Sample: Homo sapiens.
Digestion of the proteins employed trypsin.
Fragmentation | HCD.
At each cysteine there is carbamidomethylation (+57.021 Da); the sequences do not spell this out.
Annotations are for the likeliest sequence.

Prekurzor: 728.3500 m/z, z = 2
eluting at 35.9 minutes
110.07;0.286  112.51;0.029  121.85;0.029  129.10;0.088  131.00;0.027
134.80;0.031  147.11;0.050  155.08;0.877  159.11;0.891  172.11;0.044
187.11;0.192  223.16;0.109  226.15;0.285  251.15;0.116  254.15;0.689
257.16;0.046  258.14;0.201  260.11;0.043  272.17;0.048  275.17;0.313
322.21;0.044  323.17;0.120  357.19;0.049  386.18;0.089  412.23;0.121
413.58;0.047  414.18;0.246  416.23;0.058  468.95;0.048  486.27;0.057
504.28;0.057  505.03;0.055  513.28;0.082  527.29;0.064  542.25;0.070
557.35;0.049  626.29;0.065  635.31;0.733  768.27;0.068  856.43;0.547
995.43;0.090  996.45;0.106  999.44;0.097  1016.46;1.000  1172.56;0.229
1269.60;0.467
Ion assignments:
| m/z | ion |
|---|---|
| 147.11 | y1 +K |
| 275.17 | y2 +Q |
| 412.23 | y3 +H |
| 513.28 | y4 +T |
| 856.43 | y8 |
| 1016.46 | y9 +C |
| 1269.60 | y12 +PGV |
| 635.31 | y12²⁺ |
| 187.11 | b2 +SV |
| 129.10 | y1-H2O |
| 257.16 | y2-H2O |
| 258.14 | y2-NH3 |
| 999.44 | y9-NH3 |
| 626.29 | y12-H2O²⁺ |
| 323.17 | b4-H2O |
| 159.11 | a2 |
| 155.08 | internal-PG |
| 254.15 | internal-VPG |
| 260.11 | internal-VC |
| 414.18 | internal-PGVC |
| 110.07 | imm H |
Ranked matches:
1. SVPGVCGASQTHQK (0.90)
Formula: C59H98N20O21S | From protein: Probable ATP-dependent RNA helicase DDX52 (DDX52, Q9Y2R4) | Precursor neutral mass: 1454.685 Da | Order taken from the database: S1-V2, P3-V5, G7-Q10